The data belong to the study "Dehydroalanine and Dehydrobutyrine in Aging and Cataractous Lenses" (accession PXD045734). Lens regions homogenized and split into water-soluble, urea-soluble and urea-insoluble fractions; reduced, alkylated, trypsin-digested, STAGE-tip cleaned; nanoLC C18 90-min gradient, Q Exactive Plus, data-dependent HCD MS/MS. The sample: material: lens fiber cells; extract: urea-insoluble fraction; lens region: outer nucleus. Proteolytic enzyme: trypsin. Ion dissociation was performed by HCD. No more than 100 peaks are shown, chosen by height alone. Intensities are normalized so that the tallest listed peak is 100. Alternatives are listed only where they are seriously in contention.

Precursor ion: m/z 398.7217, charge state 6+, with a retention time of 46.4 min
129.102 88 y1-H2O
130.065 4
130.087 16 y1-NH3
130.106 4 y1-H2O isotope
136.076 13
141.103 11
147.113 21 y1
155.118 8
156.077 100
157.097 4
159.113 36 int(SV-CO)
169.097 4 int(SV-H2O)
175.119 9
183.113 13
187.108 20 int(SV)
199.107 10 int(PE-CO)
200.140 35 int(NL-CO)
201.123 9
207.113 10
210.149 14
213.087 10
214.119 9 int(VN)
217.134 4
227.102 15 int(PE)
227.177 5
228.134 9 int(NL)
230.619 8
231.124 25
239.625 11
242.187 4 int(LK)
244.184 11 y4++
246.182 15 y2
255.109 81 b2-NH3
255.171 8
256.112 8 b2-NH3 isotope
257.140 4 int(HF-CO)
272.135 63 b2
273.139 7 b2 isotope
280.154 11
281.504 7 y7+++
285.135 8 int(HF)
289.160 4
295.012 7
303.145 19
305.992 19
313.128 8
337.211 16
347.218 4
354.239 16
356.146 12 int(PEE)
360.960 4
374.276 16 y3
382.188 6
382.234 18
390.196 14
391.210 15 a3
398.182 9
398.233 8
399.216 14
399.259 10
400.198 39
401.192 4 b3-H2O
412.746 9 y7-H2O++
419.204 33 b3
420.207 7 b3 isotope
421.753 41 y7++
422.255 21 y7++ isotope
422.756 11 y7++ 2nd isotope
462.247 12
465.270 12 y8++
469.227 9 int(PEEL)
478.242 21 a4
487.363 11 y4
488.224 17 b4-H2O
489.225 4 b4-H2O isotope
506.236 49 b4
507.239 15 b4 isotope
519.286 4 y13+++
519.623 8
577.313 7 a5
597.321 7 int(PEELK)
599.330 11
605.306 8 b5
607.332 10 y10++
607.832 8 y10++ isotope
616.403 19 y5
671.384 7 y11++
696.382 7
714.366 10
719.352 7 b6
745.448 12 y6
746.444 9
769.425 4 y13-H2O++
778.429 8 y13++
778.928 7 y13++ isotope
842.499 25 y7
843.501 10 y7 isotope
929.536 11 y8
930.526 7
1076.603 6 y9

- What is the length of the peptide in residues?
  Length: 20 residues.

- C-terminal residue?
  The residue is lysine (K).

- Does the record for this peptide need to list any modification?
  Modifications to report: none.

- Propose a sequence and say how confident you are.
  DRFSVNLDVKHFSPEELKVK
Probability correct: 0.99

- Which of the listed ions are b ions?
  b2, b3, b4, b5 and b6.

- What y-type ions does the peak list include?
  y1, y2, y3, y4, y5, y6, y7, y8, y9, y10, y11 and y13.

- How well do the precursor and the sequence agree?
  Calculated m/z: 398.7180; error: +9.2 ppm.